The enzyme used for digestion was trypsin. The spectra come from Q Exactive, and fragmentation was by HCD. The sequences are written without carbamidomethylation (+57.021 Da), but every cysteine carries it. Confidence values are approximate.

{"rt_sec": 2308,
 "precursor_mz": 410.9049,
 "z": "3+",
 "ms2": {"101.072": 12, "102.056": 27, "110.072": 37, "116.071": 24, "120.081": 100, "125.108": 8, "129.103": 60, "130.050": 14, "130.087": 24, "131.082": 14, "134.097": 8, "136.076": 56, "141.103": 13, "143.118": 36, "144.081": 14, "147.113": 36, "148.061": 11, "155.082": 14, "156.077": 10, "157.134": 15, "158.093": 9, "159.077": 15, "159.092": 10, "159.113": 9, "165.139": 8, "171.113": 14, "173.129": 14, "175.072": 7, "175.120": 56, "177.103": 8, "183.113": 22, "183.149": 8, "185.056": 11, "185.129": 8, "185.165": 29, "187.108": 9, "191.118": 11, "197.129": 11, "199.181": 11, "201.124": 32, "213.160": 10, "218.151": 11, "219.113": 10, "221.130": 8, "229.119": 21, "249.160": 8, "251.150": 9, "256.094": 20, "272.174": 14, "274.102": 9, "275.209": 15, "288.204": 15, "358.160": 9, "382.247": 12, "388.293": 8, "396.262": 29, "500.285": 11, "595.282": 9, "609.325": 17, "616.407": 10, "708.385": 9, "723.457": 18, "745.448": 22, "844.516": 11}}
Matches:
* LDSAVEEVIKK, 99%
Calculated monoisotopic mass: 1229.6867 Da; Error: +5.0 ppm; Intensity explained: 23%; Cleavages seen: 7 of 10; Neutral mass: 1229.693 Da; Residues the ladder does not order: L1-D2, S3-A4, E7-V8
Peak labels: imm. E 102.06, y1-H2O 129.10, y1-NH3 130.09, y1 147.11, a2 201.12, b2 229.12, y2 275.21, y3 388.29, y5 616.41, y6 745.45, y7 844.52